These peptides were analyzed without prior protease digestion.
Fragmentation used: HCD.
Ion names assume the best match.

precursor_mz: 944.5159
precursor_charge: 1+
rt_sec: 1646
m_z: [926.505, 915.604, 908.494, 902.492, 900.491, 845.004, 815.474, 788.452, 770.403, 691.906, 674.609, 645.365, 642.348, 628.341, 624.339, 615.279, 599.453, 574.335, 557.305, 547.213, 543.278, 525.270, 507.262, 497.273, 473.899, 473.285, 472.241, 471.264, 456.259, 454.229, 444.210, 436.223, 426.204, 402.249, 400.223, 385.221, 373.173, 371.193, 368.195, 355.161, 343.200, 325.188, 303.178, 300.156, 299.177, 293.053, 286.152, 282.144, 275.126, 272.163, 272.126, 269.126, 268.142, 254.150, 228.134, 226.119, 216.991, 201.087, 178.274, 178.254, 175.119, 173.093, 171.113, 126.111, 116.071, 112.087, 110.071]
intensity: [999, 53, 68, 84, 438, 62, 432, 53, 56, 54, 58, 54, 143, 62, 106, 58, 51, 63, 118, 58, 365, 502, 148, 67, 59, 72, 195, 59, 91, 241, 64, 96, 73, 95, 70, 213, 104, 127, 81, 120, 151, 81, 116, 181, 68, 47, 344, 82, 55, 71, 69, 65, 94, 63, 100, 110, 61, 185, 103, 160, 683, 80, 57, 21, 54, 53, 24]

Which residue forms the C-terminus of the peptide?
R, arginine.

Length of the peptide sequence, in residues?
9 residues long.

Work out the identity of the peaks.
175.119 → y(1) +R
303.178 → y(2) +Q
402.249 → y(3) +V
473.285 → y(4) +A
574.335 → y(5) +T
645.365 → y(6) +A
815.474 → y(8) +AV
201.087 → b(2) +EA
300.156 → b(3) +V
371.193 → b(4) +A
472.241 → b(5) +T
543.278 → b(6) +A
642.348 → b(7) +V
770.403 → b(8) +Q
456.259 → y(4)-NH3
557.305 → y(5)-NH3
628.341 → y(6)-NH3
454.229 → b(5)-H2O
525.270 → b(6)-H2O
624.339 → b(7)-H2O
173.093 → a(2)
272.163 → a(3)
343.200 → a(4)
926.505 → precursor-H2O
171.113 → int. AV
228.134 → int. VQ
400.223 → int. TAVQ
112.087 → R-NH3 immonium

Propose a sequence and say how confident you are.
- EAVATAVQR, probability 0.99

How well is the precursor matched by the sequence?
With a calculated m/z of 944.5160, the error comes to -0.1 ppm.

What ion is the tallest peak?
That peak, m/z 926.505, is precursor-H2O: the whole peptide after loss of water.

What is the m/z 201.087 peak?
Peak m/z 201.087 -> b(2): the first 2 residues (EA), charge 1+.